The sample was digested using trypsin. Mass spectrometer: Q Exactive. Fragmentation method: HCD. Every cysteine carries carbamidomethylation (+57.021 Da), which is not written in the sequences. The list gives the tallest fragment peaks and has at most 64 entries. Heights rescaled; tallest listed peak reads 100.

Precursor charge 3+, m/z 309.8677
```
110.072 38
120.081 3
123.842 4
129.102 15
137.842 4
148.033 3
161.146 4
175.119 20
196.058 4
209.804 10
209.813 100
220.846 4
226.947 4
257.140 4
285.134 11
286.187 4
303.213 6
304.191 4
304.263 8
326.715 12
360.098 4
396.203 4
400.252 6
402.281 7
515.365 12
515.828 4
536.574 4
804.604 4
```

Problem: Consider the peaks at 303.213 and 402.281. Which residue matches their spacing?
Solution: The peaks are 99.068 apart, matching valine (V) with residue mass 99.068.

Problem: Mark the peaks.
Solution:
| m/z | ion |
|---|---|
| 175.119 | y1 +R |
| 303.213 | y2 +K |
| 402.281 | y3 +V |
| 515.365 | y4 +L |
| 326.715 | y5^2+ +H |
| 400.252 | y6^2+ +F |
| 286.187 | y2-NH3 |
| 396.203 | b3-NH3 |
| 304.191 | parent-NH3^3+ |
| 110.072 | imm(H) |
| 120.081 | imm(F) |

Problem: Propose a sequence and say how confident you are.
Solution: KFHLVKR
ID confidence: very strong, 99%
Competing matches: n/a

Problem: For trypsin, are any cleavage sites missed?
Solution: 2 left uncut: after K1 and K6.

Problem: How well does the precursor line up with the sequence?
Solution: The deviation from the calculated m/z of 309.8677 is -0.1 ppm.